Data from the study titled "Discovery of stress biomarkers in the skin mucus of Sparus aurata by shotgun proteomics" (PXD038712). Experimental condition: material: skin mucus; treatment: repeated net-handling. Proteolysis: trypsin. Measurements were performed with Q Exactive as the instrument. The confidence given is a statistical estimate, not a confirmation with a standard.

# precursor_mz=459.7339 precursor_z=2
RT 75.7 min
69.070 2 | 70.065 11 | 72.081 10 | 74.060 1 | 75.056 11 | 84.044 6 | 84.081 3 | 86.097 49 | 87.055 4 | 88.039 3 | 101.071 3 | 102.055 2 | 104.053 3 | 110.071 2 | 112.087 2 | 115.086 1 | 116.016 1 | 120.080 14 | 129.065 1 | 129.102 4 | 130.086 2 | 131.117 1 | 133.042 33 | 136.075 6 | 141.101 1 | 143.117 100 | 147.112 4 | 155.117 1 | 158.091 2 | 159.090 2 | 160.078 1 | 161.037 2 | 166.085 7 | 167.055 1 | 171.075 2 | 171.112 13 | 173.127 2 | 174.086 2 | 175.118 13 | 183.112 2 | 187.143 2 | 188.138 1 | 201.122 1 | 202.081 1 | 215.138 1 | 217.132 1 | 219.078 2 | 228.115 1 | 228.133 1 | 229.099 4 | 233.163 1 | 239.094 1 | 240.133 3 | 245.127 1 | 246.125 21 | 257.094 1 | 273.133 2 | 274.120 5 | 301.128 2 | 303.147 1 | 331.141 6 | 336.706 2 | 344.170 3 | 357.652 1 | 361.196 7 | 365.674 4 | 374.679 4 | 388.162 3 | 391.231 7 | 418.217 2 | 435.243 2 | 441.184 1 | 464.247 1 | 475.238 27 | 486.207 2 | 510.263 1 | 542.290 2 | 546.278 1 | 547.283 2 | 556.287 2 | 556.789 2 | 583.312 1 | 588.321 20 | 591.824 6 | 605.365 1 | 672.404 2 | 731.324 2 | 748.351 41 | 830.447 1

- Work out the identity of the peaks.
  Imm-L/I 86.10
Imm-N 87.06
Imm-R-17 112.09
Imm-C(cam) 133.04
a2 143.12
y1-17 158.09
Imm-W 159.09
b2 171.11
y1 175.12
int(IN) 228.13
int(IC[+57.0215]-28) 246.13
int(NW-28) 273.13
int(IC[+57.0215]) 274.12
int(NW) 301.13
a3 303.15
b3 331.14
y2-17 344.17
y2 361.20
y5(2+) 374.68
int(C[+57.0215]IN) 388.16
y3 475.24
y4 588.32
y5-17 731.32
y5 748.35

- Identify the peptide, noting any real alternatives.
  GIC[+57.0215]INWR (confident, 99%)